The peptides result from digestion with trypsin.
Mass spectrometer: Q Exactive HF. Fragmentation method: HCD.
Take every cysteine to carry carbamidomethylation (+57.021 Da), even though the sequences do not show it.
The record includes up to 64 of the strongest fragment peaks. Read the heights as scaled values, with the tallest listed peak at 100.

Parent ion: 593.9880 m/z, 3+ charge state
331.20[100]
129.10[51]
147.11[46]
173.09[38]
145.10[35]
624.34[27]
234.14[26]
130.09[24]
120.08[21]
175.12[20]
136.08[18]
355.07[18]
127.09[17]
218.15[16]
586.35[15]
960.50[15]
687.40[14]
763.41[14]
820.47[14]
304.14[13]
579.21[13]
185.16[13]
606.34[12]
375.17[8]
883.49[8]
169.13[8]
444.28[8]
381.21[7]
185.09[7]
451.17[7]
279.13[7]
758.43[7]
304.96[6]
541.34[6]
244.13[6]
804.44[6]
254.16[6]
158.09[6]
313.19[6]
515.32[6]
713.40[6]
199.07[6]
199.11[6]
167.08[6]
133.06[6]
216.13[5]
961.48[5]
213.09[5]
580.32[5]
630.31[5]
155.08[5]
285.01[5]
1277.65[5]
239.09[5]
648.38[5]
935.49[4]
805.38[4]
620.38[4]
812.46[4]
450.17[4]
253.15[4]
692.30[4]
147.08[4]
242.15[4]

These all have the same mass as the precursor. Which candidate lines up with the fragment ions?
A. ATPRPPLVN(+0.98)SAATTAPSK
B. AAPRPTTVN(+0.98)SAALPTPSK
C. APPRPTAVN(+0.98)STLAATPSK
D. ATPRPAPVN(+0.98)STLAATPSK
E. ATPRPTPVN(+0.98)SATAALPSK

Answer E: ATPRPTPVN(+0.98)SATAALPSK. b and y ions matched to peaks: 5 for A, 3 for B, 4 for C, 6 for D and 14 for E.

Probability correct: 99%
Explained peaks:
- 331.20: y3
- 129.10: y1-H2O
- 147.11: y1
- 173.09: b2
- 145.10: a2
- 624.34: b6
- 234.14: y2
- 130.09: y1-NH3
- 586.35: y6
- 960.50: y10
- 687.40: y7
- 820.47: b8
- 606.34: b6-H2O
- 444.28: y4
- 185.09: internal PS
- 758.43: y8
- 244.13: internal ATA
- 804.44: y16^2
- 313.19: y3-H2O
- 515.32: y5
- 199.11: internal TP
- 167.08: internal PS-H2O
- 216.13: y2-H2O
- 155.08: b2-H2O
- 648.38: internal PRPTPV
- 935.49: b9
- 253.15: b5-H2O^2
- 242.15: a3